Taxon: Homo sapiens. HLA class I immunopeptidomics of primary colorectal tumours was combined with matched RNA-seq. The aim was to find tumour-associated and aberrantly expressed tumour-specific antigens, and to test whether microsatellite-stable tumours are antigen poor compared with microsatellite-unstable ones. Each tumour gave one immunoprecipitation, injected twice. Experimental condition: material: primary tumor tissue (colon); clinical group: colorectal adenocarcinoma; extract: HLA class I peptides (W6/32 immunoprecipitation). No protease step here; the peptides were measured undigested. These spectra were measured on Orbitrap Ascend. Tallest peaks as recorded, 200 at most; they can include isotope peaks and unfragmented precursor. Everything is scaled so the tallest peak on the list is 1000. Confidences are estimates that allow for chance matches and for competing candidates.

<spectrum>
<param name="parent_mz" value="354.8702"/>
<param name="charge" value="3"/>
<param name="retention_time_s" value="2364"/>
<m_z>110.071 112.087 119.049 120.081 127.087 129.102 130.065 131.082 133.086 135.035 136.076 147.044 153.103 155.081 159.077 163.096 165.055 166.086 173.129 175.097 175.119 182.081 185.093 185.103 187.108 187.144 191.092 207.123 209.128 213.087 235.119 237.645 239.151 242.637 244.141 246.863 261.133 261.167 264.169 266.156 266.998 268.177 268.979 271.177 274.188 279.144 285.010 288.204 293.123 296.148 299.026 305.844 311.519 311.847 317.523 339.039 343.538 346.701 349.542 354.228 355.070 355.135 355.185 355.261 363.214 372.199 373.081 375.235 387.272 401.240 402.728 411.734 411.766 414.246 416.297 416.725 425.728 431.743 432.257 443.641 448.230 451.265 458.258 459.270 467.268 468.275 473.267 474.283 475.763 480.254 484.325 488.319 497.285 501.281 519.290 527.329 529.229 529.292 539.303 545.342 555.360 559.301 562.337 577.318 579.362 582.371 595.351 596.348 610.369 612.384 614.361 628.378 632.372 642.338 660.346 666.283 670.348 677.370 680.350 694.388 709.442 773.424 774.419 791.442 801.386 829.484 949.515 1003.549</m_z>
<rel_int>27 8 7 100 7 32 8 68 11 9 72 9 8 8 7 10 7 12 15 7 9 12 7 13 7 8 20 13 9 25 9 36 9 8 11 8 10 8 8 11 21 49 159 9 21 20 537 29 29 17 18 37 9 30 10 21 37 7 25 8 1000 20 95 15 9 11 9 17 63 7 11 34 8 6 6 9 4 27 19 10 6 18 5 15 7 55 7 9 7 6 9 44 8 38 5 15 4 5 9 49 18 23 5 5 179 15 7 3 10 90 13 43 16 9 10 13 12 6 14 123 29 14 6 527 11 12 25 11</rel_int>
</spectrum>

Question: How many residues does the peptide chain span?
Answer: It has 9 residues.

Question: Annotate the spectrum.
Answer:
ion	m/z
y1 +Y	182.08
y3 +RI	451.27
y4 +K	579.36
y5 +D	694.39
y6 +P	791.44
y7++ +A	431.74
y8 +S	949.52
y4-NH3	562.34
y6-H2O	773.42
b8-H2O++	432.26
a2	173.13
int(PDKR)	497.29
int(PDKRI)	610.37
imm. R-NH3	112.09
imm. Y	136.08

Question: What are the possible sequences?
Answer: {"ISAPDKRIY": 0.99}